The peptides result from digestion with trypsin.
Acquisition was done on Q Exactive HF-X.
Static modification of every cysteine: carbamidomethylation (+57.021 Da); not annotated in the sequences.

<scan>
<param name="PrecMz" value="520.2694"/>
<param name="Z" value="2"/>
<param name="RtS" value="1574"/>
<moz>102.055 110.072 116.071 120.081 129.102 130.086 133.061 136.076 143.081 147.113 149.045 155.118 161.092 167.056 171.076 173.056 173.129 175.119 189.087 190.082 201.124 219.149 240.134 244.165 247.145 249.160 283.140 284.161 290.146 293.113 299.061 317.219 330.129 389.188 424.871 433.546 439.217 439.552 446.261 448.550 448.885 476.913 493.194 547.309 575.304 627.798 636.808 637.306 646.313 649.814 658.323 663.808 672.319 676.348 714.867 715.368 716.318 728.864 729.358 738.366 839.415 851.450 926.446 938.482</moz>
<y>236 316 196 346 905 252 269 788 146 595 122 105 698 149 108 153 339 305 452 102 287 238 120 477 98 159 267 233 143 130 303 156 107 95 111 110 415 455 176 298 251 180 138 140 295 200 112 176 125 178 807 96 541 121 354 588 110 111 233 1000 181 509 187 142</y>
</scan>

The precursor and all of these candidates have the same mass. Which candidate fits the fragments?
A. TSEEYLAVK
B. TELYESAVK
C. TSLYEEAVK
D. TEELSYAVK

C, TSLYEEAVK.

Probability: 99%
Ion assignments: 102.055 [immonium E] | 129.102 [y1-H2O] | 130.086 [y1-NH3] | 136.076 [immonium Y] | 147.113 [y1] | 161.092 [a2] | 171.076 [b2-H2O] | 189.087 [b2] | 284.161 [b3-H2O] | 317.219 [y3] | 330.129 [internal-EEA] | 446.261 [y4] | 493.194 [internal-YEEA] | 575.304 [y5] | 738.366 [y6] | 851.450 [y7] | 938.482 [y8]